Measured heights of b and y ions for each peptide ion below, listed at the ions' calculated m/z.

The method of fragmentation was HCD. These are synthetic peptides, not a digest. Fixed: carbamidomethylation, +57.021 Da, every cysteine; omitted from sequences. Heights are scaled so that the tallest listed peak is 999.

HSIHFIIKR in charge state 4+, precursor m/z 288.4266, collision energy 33
• 175.119 [999] <y1>
• 225.098 [318] <b2>
• 226.155 [13] <y5^3>
• 238.124 [176] <b4^2>
• 303.214 [379] <y2>
• 311.658 [55] <b5^2>
• 338.182 [233] <b3>
• 407.258 [12] <y6^2>
• 416.298 [231] <y3>
• 475.241 [366] <b4>
• 529.382 [108] <y4>
• 622.310 [36] <b5>
• 676.450 [56] <y5>

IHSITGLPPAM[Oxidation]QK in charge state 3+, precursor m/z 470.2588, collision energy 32
• 147.113 [104] <y1>
• 251.150 [217] <b2>
• 275.171 [35] <y2>
• 295.652 [176] <y5^2>
• 305.171 [11] <b6^2>
• 338.182 [164] <b3>
• 344.178 [999] <y6^2>
• 361.713 [8] <b7^2>
• 422.207 [84] <y3>
• 451.266 [26] <b4>
• 493.244 [91] <y4>
• 552.314 [16] <b5>
• 590.297 [878] <y5>
• 609.336 [566] <b6>
• 687.349 [490] <y6>
• 722.420 [208] <b7>

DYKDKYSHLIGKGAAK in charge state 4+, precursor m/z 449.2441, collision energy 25
• 147.113 [124] <y1>
• 173.608 [54] <y4^2>
• 218.150 [83] <y2>
• 266.166 [73] <y6^2>
• 279.098 [63] <b2>
• 298.855 [42] <y9^3>
• 322.708 [92] <y7^2>
• 325.661 [33] <b5^2>
• 346.208 [337] <y4>
• 379.250 [105] <y8^2>
• 382.221 [282] <y11^3>
• 407.193 [151] <b3>
• 421.884 [90] <b10^3>
• 424.919 [273] <y12^3>
• 447.780 [245] <y9^2>
• 463.261 [221] <y13^3>
• 474.303 [43] <y5>
• 483.589 [180] <b12^3>
• 491.296 [259] <y10^2>
• 505.960 [999] <y14^3>
• 519.238 [231] <b8^2>
• 522.219 [150] <b4>
• 531.325 [309] <y6>
• 549.954 [176] <b15^3>
• 560.314 [199] <y15^3>
• 572.827 [243] <y11^2>
• 575.780 [321] <b9^2>
• 632.322 [85] <b10^2>
• 644.409 [102] <y7>
• 650.314 [86] <b5>
• 660.833 [80] <b11^2>
• 694.388 [53] <y13^2>
• 724.880 [70] <b12^2>
• 757.493 [46] <y8>

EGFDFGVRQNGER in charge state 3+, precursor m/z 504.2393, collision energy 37
• 175.119 [262] <y1>
• 187.071 [46] <b2>
• 304.162 [22] <y2>
• 361.183 [51] <y3>
• 380.196 [118] <y6^2>
• 429.731 [91] <y7^2>
• 458.241 [791] <y8^2>
• 475.226 [72] <y4>
• 531.776 [999] <y9^2>
• 589.289 [486] <y10^2>
• 603.284 [109] <y5>
• 662.823 [83] <y11^2>
• 691.334 [111] <y12^2>
• 759.386 [29] <y6>

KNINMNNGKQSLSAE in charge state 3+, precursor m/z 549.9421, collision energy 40
• 148.060 [999] <y1>
• 219.098 [165] <y2>
• 243.145 [31] <b2>
• 306.130 [8] <y3>
• 356.229 [42] <b3>
• 470.272 [29] <b4>
• 601.313 [39] <b5>
• 615.306 [13] <b11^2>
• 715.356 [24] <b6>
• 715.364 [24] <b13^2>
• 886.420 [40] <b8>

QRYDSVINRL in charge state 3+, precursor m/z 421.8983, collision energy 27
• 132.102 [86] <y1>
• 201.627 [2] <y3^2>
• 258.169 [61] <y4^2>
• 282.132 [21] <b4^2>
• 285.167 [16] <b2>
• 288.203 [19] <y2>
• 307.703 [8] <y5^2>
• 325.648 [43] <b5^2>
• 375.182 [3] <b6^2>
• 402.246 [467] <y3>
• 448.230 [10] <b3>
• 515.330 [999] <y4>
• 563.257 [130] <b4>
• 566.797 [8] <b9^2>
• 568.315 [23] <y9^2>
• 614.398 [87] <y5>
• 650.289 [492] <b5>
• 701.430 [40] <y6>
• 749.358 [188] <b6>
• 816.457 [5] <y7>

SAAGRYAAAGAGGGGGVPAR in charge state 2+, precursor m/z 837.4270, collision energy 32
• 175.119 [634] <y1>
• 343.209 [542] <y3>
• 443.236 [465] <b5>
• 819.411 [455] <b9>
• 855.443 [438] <y11>
• 926.480 [662] <y12>
• 997.517 [530] <y13>
• 1068.554 [560] <y14>
• 1231.618 [449] <y15>
• 1331.645 [999] <b17>
• 1499.735 [370] <b19>

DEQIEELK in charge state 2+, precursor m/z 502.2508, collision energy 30
• 147.113 [309] <y1>
• 245.077 [680] <b2>
• 260.197 [488] <y2>
• 373.135 [328] <b3>
• 380.216 [16] <y6^2>
• 389.239 [254] <y3>
• 486.219 [38] <b4>
• 518.282 [741] <y4>
• 631.366 [999] <y5>
• 744.305 [14] <b6>
• 759.425 [715] <y6>
• 888.467 [11] <y7>